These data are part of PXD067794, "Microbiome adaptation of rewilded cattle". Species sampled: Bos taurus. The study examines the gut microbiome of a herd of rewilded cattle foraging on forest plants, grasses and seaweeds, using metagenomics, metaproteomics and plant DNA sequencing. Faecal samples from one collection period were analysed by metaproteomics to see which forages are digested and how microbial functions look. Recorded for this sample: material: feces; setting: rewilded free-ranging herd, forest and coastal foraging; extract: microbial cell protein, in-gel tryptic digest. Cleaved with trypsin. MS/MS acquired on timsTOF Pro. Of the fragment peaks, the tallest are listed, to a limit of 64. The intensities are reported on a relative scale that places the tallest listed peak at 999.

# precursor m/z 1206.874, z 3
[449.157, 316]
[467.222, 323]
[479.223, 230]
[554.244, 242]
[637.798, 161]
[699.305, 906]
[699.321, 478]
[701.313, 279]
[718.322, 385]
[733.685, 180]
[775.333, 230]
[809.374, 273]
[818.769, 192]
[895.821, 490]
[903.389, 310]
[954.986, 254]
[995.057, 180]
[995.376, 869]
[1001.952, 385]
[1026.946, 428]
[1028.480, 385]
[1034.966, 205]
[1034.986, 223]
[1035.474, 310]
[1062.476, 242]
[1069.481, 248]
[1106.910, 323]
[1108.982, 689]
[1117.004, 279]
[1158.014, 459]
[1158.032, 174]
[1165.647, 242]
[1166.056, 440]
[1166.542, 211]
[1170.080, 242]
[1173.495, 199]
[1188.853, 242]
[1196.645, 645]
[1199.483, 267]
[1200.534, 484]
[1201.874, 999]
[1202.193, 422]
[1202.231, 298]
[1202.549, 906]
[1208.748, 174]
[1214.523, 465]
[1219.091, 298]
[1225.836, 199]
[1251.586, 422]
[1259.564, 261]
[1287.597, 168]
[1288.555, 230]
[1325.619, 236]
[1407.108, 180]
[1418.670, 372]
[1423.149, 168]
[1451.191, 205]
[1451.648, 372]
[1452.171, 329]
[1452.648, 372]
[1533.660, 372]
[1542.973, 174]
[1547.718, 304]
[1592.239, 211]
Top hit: unassigned
Observed mass: 3617.600 Da